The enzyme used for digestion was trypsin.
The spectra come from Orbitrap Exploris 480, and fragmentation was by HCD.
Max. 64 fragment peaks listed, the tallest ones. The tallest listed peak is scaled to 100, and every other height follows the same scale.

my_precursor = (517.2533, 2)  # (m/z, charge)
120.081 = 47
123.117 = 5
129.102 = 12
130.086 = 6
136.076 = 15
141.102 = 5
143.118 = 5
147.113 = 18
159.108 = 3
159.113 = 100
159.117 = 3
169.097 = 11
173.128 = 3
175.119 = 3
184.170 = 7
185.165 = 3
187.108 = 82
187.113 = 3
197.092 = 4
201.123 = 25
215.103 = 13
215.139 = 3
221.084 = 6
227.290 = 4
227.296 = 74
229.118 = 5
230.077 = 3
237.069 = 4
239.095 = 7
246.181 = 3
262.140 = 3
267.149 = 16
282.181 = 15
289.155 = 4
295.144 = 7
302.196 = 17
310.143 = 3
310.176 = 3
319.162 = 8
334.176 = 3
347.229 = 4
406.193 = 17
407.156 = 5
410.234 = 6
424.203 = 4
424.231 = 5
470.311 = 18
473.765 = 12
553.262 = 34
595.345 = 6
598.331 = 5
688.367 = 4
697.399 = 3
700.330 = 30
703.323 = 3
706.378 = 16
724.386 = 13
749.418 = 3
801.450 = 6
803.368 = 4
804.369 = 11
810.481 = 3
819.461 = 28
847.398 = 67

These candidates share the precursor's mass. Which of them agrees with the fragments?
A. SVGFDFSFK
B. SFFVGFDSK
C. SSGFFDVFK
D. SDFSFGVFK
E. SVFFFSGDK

E
Totals of matched b and y ions: 4 for A, 2 for B, 1 for C, 1 for D and 10 for E.

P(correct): 0.99
Explained peaks: y1 at 147.113, y2 at 262.140, y3 at 319.162, y4 at 406.193, y5 at 553.262, y6 at 700.330, y7 at 847.398, y7^2 at 424.203, b2 at 187.108, b3 at 334.176, y1-18 at 129.102, y1-17 at 130.086, b2-18 at 169.097, a2 at 159.113, internal FF-28 at 267.149, internal FF at 295.144, internal FSGD at 407.156, imm(F) at 120.081